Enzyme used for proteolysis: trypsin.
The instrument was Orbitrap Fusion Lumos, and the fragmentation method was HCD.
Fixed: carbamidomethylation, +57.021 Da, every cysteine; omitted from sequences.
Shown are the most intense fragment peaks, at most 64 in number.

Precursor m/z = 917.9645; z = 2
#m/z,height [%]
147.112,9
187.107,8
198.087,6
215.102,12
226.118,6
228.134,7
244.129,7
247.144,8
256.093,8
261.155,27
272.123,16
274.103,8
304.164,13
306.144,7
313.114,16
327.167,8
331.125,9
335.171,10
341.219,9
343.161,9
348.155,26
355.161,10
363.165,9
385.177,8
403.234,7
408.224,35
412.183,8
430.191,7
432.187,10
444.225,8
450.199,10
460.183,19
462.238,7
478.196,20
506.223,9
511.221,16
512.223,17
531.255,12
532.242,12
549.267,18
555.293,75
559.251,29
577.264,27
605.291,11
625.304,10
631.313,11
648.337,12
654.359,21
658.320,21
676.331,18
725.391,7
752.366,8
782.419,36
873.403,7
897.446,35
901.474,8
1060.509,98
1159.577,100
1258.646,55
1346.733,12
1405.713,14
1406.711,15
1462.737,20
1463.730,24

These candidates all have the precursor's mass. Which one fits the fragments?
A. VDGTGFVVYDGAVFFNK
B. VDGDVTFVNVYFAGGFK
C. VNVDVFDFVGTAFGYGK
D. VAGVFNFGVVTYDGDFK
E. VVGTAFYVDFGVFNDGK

(A)

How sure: 0.90
Peaks accounted for:
y1 147.112
a2 187.107
b2 215.102
int(GAV) 228.134
a3 244.129
int(FV) 247.144
int(DGT-H2O) 256.093
y2 261.155
b3 272.123
int(DGT) 274.103
int(GFV) 304.164
int(TGF) 306.144
int(DGTG) 331.125
int(DGAV) 343.161
b4-H2O 355.161
int(GTGF) 363.165
int(GFVV) 403.234
y3 408.224
b5-H2O 412.183
b5 430.191
a6 549.267
y4 555.293
b6-H2O 559.251
b6 577.264
a7 648.337
y5 654.359
b7-H2O 658.320
b7 676.331
y6 725.391
y7 782.419
y8 897.446
y9 1060.509
y10 1159.577
y11 1258.646
y12 1405.713
y12 M+1 1406.711
y13 1462.737
y13 M+1 1463.730